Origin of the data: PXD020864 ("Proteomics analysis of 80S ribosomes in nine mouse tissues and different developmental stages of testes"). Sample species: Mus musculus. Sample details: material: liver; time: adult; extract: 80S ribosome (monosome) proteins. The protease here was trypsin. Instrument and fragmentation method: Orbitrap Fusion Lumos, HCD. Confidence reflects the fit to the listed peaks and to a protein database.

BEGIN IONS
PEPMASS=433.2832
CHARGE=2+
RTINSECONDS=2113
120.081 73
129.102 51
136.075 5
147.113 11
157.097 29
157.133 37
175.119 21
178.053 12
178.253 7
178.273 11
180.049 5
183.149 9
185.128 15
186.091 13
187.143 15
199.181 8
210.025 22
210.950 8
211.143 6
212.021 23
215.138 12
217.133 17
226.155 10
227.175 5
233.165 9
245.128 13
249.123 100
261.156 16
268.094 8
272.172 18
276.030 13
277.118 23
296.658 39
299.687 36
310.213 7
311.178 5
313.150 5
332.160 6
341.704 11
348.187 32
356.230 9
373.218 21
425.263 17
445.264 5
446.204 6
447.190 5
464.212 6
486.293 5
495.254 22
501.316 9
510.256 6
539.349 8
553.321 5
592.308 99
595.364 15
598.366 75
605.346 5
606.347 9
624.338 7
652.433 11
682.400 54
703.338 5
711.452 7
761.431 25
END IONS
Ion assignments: 175.12 is y1, 187.14 is a2, 215.14 is b2, 310.21 is b3-H2O, 425.26 is y3
Sequence: TLLLLHR
How sure: 0.70
Neutral mass: 864.552 Da